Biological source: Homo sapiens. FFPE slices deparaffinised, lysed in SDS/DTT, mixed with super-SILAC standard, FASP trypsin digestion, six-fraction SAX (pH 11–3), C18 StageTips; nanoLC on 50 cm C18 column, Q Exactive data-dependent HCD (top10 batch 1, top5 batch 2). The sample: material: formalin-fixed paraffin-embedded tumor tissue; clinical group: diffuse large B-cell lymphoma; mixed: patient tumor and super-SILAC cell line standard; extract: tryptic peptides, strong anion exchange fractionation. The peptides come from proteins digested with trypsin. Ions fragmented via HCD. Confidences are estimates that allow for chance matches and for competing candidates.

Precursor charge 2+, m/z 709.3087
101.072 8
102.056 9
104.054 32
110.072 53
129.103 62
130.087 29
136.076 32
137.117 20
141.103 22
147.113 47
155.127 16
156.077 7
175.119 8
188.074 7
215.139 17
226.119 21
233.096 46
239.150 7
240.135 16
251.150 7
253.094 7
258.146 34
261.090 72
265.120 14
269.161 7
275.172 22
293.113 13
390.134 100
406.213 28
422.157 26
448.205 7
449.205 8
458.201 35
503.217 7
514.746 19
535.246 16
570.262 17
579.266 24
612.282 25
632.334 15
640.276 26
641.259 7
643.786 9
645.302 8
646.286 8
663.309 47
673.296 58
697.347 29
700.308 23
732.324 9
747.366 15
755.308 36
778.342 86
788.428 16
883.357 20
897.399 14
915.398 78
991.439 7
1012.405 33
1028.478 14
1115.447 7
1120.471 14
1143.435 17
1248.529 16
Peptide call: MEELHN[Deamidated]QEMQK
Probability: 99%
Calculated mass: 1416.6014 Da; Bonds covered: 10 of 10; Source protein: Splicing factor, proline- and glutamine-rich (SFPQ, P23246); Organism: Homo sapiens; Observed mass: 1416.603 Da; Order not fixed by the main ion series: none
Annotation:
* 101.07 = imm(Q)
* 102.06 = imm(E)
* 104.05 = imm(M)
* 110.07 = imm(H)
* 129.10 = y1-H2O
* 130.09 = y1-NH3
* 147.11 = y1
* 233.10 = a2
* 251.15 = int. LH
* 253.09 = int. HN[Deamidated]
* 258.15 = y2-NH3
* 261.09 = b2
* 275.17 = y2
* 390.13 = b3
* 406.21 = y3
* 449.21 = y7-H2O++
* 458.20 = y7++
* 503.22 = b4
* 514.75 = y8++
* 535.25 = y4
* 570.26 = y9-H2O++
* 579.27 = y9++
* 612.28 = a5
* 640.28 = b5
* 643.79 = y10++
* 645.30 = y5-H2O
* 646.29 = y5-NH3
* 663.31 = y5
* 700.31 = precursor-H2O++
* 755.31 = b6
* 778.34 = y6
* 883.36 = b7
* 897.40 = y7-H2O
* 915.40 = y7
* 1012.41 = b8
* 1028.48 = y8
* 1115.45 = a9
* 1143.44 = b9